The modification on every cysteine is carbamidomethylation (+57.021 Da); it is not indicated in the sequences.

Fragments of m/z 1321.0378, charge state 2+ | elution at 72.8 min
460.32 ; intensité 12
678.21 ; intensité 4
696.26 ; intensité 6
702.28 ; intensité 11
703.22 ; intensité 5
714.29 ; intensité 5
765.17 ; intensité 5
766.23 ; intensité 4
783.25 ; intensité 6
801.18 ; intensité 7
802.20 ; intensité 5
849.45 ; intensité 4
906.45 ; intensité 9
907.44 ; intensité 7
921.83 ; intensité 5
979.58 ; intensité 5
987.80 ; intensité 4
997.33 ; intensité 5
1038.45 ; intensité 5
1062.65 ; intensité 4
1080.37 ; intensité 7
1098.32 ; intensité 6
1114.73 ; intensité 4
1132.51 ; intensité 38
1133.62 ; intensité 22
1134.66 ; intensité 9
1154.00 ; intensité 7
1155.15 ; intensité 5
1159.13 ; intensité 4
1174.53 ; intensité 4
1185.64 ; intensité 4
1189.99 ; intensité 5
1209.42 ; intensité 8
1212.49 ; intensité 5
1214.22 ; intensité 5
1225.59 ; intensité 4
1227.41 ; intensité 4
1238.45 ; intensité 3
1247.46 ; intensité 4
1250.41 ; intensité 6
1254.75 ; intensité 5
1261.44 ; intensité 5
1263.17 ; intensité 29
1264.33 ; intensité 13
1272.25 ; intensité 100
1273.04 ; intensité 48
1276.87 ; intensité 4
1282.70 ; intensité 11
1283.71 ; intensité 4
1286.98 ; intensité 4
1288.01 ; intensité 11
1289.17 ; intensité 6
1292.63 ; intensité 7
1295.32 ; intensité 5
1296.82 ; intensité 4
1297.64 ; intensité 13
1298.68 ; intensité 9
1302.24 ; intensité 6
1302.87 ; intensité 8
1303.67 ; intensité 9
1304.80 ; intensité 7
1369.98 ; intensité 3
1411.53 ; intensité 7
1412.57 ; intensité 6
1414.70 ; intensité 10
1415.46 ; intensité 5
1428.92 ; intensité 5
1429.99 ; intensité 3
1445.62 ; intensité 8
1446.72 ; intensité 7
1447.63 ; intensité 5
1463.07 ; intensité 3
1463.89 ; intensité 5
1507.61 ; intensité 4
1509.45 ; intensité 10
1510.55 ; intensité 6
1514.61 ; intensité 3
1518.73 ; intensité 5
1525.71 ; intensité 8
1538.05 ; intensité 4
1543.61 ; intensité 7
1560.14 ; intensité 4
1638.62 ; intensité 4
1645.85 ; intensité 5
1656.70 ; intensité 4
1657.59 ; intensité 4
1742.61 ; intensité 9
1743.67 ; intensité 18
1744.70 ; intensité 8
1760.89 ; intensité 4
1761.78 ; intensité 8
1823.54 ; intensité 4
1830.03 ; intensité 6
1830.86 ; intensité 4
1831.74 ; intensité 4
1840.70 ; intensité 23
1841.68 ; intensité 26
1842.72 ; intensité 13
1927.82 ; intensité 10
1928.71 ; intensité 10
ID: SSCSEYSPSIES[Phospho]DPEGFEISPEK
ID confidence: highly likely
Other contenders: none
Modifications: phosphorylation on S12; Theoretical neutral mass: 2640.0462 Da; Explained intensity: 48%; Bonds covered: 13 of 22; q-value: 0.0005; Precursor neutral mass: 2640.061 Da; Order taken from the database: S1-C3, S4-Y6, P14-E15, E18-I19, S20-K23
Peak assignments: [(460.32, "y4"), (696.26, "b6-H2O"), (702.28, "y6"), (703.22, "y6 isotope"), (714.29, "b6"), (783.25, "b7-H2O"), (801.18, "b7"), (802.20, "b7 isotope"), (849.45, "y7"), (906.45, "y8"), (1080.37, "b10-H2O"), (1098.32, "b10"), (1132.51, "y10"), (1133.62, "y10 isotope"), (1154.00, "y20++"), (1209.42, "b11-H2O"), (1227.41, "b11"), (1247.46, "y11"), (1272.25, "parent-H3PO4++"), (1411.53, "b13-H3PO4"), (1412.57, "b13-H3PO4 isotope"), (1414.70, "y12"), (1445.62, "y13-H3PO4"), (1446.72, "y13-H3PO4 isotope"), (1509.45, "b13"), (1510.55, "b13 isotope"), (1543.61, "y13"), (1638.62, "y14-H2O"), (1645.85, "y15-H3PO4"), (1656.70, "y14"), (1657.59, "y14 isotope"), (1743.67, "y15"), (1744.70, "y15 isotope"), (1840.70, "y16"), (1927.82, "y17"), (1928.71, "y17 isotope")]

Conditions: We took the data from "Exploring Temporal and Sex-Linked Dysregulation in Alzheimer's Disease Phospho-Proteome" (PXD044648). organism=Mus musculus. Recorded for this sample: material: hippocampus; time: 9 months of age; extract: TiO2-enriched phosphopeptides. The proteins had been digested by trypsin. Which instrument and fragmentation? LTQ Orbitrap Elite and CID. Low-resolution MS/MS; allow 0.5 m/z on fragment masses.